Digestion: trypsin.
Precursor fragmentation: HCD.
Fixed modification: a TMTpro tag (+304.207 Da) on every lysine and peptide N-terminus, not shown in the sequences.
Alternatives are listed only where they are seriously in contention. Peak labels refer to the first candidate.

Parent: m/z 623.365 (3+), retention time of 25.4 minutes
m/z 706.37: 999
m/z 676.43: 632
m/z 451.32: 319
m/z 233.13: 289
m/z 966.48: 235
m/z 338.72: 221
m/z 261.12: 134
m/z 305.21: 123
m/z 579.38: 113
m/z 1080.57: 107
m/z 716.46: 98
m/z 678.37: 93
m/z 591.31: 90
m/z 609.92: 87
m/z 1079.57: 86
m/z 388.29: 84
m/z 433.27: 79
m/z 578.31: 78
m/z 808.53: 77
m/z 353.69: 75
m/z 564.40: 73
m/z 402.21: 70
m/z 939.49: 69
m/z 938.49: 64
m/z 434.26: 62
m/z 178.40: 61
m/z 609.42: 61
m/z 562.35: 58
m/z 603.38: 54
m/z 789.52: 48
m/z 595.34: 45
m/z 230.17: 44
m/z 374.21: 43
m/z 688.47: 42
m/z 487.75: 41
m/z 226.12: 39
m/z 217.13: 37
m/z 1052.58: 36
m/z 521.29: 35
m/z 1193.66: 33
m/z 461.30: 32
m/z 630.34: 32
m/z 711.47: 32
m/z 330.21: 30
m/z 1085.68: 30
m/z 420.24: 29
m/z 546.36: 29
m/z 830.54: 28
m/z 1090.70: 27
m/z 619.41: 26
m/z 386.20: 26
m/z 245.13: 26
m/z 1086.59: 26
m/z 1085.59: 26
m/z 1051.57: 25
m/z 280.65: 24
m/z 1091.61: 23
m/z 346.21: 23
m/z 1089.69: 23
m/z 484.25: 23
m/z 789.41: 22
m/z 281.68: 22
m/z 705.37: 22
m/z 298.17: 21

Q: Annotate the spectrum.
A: 451.32 [y1+]; 579.38 [y2+]; 676.43 [y3+]; 338.72 [y3++]; 789.52 [y4+]; 434.26 [b1+]; 521.29 [b2+]; 578.31 [b3+]; 706.37 [b4+]; 966.48 [b6+]; 1079.57 [b7+]; 562.35 [y2-NH3+]; 281.68 [y2-NH3++]; 330.21 [y3-NH3++]; 678.37 [a4+]; 938.49 [a6+]; 1051.57 [a7+]; 226.12 [int. QP]; 233.13 [int. PY-CO]; 261.12 [int. PY]; 374.21 [int. PYI]; 305.21 [intact tag]; 939.49 [a6+ iso1]; 1080.57 [b7+ iso1]

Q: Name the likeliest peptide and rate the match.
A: ESGQPYIIPQK 0.99

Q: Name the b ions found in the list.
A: b1, b2, b3, b4, b6 and b7.

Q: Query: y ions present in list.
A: y1, y2, y3 and y4.

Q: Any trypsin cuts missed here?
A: None.

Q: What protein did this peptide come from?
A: Pre-mRNA-splicing factor NTC20 (NTC20, P38302), residues 75 to 85.